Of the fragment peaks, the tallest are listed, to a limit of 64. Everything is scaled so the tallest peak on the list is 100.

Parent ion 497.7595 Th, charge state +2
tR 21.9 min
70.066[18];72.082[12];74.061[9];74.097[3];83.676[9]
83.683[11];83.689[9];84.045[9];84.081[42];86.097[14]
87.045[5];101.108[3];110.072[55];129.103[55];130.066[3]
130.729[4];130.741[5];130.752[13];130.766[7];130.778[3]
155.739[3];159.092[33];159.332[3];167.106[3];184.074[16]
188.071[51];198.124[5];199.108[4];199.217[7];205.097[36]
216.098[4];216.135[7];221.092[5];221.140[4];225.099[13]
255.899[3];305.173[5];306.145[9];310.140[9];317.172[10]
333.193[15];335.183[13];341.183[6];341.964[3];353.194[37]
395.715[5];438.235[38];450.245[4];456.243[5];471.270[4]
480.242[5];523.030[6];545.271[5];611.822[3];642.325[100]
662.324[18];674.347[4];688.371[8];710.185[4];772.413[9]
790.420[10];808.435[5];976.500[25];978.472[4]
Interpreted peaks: 642.325 -> y5, 110.072 -> immonium H, 84.081 -> immonium K-NH3, 438.235 -> internal PPDK, 353.194 -> b3, 205.097 -> y1, 159.092 -> immonium W, 662.324 -> b6, 70.066 -> immonium P, 333.193 -> y2, 225.099 -> internal SH, 335.183 -> b3-H2O, 790.420 -> b7, 772.413 -> b7-H2O, 310.140 -> internal PPD, 216.135 -> b2, 341.183 -> internal PDK, 198.124 -> b2-H2O, 395.715 -> b7^2+, 545.271 -> y4, 450.245 -> b4, 199.108 -> b2-NH3, 101.108 -> a1
Hits:
1. KSHPPDKW: 99%
Calculated mass: 993.5032 Da
Precursor error: +1.2 ppm
Explained intensity: 57%
Bonds covered: 5 of 7
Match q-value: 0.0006
Species: Homo sapiens
Observed mass: 993.504 Da
Residues whose order the peaks leave open: K1-S2, P5-D6

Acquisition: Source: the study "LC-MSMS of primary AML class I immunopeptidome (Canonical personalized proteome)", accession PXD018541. Species of origin: Homo sapiens. The sample: material: leukemic blasts; clinical group: acute myeloid leukemia; extract: MHC class I peptides. Enzyme: none (no digestion step). Mass spectrometer: Q Exactive HF.